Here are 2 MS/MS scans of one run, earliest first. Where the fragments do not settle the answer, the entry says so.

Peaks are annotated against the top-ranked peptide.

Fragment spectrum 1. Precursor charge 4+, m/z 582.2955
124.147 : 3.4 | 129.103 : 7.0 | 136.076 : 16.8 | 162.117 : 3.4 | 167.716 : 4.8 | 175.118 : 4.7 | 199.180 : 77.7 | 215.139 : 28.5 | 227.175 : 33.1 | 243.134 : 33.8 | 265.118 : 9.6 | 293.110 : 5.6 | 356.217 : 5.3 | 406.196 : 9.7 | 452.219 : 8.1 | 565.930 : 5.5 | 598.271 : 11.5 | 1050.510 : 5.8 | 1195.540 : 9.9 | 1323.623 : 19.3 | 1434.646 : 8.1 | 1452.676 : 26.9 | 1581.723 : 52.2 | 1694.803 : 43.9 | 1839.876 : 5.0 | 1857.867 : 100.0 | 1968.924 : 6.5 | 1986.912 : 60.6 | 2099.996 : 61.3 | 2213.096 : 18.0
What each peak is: {"175.118": "y1 +R", "452.219": "y6++", "1195.540": "y8 +YE", "598.271": "y8++", "1323.623": "y9 +K", "1452.676": "y10 +E", "1581.723": "y11 +E", "1694.803": "y12 +L", "1857.867": "y13 +Y", "1986.912": "y14 +E", "2099.996": "y15 +L", "1050.510": "y15++", "2213.096": "y16 +L", "227.175": "b2 +LL", "1839.876": "y13-H2O", "199.180": "a2", "215.139": "internal LE-CO", "243.134": "internal LE", "356.217": "internal LLE", "406.196": "internal LEY", "136.076": "imm. Y"}
First choice: LLLEYLEEKYEEH[+57.0215]LYER - 40%; else LLLEYLEEKYEEHLYE[+57.0215]R - 15%; else LLLEYLEEKYEE[+57.0215]HLYER - 15%
Too few site-determining ions to place the modification firmly.

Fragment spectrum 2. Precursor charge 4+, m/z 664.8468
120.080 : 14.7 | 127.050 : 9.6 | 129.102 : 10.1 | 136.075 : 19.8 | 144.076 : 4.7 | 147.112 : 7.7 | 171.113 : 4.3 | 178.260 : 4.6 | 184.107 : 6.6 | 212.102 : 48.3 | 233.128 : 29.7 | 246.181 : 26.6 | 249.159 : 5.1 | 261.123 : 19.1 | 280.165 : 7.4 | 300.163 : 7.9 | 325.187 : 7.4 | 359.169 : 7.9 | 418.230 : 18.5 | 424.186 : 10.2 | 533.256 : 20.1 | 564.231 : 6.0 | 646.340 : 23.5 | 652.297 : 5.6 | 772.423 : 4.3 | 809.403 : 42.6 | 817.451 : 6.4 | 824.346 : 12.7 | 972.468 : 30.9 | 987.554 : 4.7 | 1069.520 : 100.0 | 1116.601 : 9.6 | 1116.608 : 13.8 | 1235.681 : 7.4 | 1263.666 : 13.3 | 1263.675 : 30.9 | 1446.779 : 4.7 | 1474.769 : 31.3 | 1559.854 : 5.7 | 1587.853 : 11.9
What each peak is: {"147.112": "y1 +K", "246.181": "y2 +V", "418.230": "y4 +GD", "533.256": "y5 +D", "646.340": "y6 +I", "809.403": "y7 +Y", "972.468": "y8 +Y", "1069.520": "y9 +P", "300.163": "b2 +[+57.0215]-NK", "817.451": "b6", "987.554": "b8 +GL", "1116.608": "b9 +E", "1263.675": "b10 +F", "1474.769": "b12 +PN", "1587.853": "b13 +L", "129.102": "y1-H2O", "144.076": "a1", "1235.681": "a10", "1446.779": "a12", "1559.854": "a13", "171.113": "internal LG", "184.107": "internal PN-CO", "212.102": "internal PN", "233.128": "internal PY-CO", "261.123": "internal PY", "325.187": "internal PNL", "359.169": "internal FPN", "424.186": "internal PYY", "652.297": "internal PYYID", "120.080": "imm. F", "136.075": "imm. Y"}
First choice: [+57.0215]-NKKFELGLEFPNLPYYIDGDVK - 45%; else NK[+57.0215]KFELGLEFPNLPYYIDGDVK - 20%
Too few site-determining ions to place the modification firmly.

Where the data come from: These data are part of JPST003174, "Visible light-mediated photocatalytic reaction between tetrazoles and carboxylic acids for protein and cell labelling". The sample: material: glutathione S-transferase protein. The enzyme used for digestion was trypsin. Note that fragmentation was by HCD.